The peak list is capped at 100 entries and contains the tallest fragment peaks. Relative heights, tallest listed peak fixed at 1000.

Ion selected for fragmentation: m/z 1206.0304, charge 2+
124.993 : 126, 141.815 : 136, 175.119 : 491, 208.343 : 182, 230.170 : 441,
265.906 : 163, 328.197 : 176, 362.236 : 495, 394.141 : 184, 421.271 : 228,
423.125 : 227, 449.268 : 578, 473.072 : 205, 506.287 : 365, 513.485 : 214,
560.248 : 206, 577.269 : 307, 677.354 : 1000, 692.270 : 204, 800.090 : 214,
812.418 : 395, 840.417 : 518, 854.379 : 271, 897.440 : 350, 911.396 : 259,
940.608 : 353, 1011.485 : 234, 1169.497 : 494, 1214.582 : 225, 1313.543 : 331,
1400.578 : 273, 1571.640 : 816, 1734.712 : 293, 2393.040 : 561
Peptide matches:
#1 (+304.21)-GGSGGGYGSGGGSRGGSGGGYGSGGGSG	fairly confident
Mods: a TMTpro tag on the N-terminus
Chemical formula: C88[13C]7H144N32[15N]2O40
Calculated monoisotopic mass: 2410.0455 Da
Precursor mass error: +0.3 ppm
Observed mass: 2410.046 Da
Termini: one end was not made by the enzyme
Order not fixed by the main ion series: G2-S3, S9-G11, G12-S13, R14-G28
Assigned peaks: 677.354 = b6, 1571.640 = y21, 840.417 = b7, 362.236 = b1, 1169.497 = y15, 812.418 = a7, 506.287 = b3, 897.440 = b8, 1313.543 = y17, 1734.712 = y22

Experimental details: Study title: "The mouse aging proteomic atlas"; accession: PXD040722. The biological source of the sample is Mus musculus. Sample details: strain: C57BL/6J; genotype: wild type; mixed in run: ages 6, 15, 24 and 30 months. The protease here was trypsin. Instrument of acquisition: Orbitrap Fusion Lumos.